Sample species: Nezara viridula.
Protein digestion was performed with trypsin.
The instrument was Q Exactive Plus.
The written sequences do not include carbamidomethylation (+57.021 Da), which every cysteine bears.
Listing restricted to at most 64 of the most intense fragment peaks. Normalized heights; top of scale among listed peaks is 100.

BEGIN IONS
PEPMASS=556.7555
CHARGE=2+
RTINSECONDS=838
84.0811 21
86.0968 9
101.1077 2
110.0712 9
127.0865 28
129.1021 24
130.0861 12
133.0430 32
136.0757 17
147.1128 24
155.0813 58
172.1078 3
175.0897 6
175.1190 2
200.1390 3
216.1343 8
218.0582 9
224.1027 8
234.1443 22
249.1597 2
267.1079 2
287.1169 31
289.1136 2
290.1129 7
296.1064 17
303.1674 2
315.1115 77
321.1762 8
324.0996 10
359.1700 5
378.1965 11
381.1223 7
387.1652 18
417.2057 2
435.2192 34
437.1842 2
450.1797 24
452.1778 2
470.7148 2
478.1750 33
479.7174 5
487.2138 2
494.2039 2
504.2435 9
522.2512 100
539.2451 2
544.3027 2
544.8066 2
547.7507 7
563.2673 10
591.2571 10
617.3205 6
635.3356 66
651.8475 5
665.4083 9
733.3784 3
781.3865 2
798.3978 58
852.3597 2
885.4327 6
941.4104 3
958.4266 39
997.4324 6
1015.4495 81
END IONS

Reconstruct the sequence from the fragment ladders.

Precursor m/z 556.7555, charge 2+, neutral mass 1111.496 Da.

Beginning at water plus a proton (19.018), read the y ions from the C-terminus:
y1 147.1128: +128.0950 = K
y2 234.1443: +87.0315 = S
y3 321.1762: +87.0319 = S
y4 378.1965: +57.0203 = G
y5 435.2192: +57.0227 = G
y6 522.2512: +87.0320 = S
y7 635.3356: +113.0844 = L/I
y8 798.3978: +163.0622 = Y
y9 958.4266: +160.0288 = C(+57.02)
y10 1015.4495: +57.0229 = G
Gap from the last y ion to MH+: 97.05 = P

The b series goes from the N-terminus, and its starting value is a proton (1.007):
b2 155.0813: +154.0740 = a gap that could be G + P
b3 315.1115: +160.0302 = C(+57.02)
b4 478.1750: +163.0635 = Y
b5 591.2571: +113.0821 = L/I

With a calculated mass of 1111.497 Da, PGCYISGGSSK is the matched peptide. Caveat: nothing in these steps tells L from I.

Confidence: confident, 99%
Fragment assignments: 522.2512 is y6; 1015.4495 is y10; 315.1115 is b3; 635.3356 is y7; 155.0813 is b2; 798.3978 is y8; 958.4266 is y9; 435.2192 is y5; 478.1750 is b4; 133.0430 is immonium C(cam); 287.1169 is a3; 127.0865 is a2; 450.1797 is a4; 147.1128 is y1; 129.1021 is y1-18; 234.1443 is y2; 84.0811 is immonium K-17; 296.1064 is internal CY-28; 136.0757 is immonium Y; 130.0861 is y1-17; 378.1965 is y4; 563.2673 is a5; 591.2571 is b5; 324.0996 is internal CY; 504.2435 is y6-18; 218.0582 is internal GC; 86.0968 is immonium L/I; 321.1762 is y3; 216.1343 is y2-18; 547.7507 is prec-18^2; 381.1223 is internal GCY; 617.3205 is y7-18; 997.4324 is y10-18; 479.7174 is y9^2; 941.4104 is y9-17; 289.1136 is internal SGGS; 303.1674 is y3-18; 494.2039 is internal GCYI; 437.1842 is internal CYI; 470.7148 is y9-18^2; 417.2057 is y5-18; 101.1077 is immonium K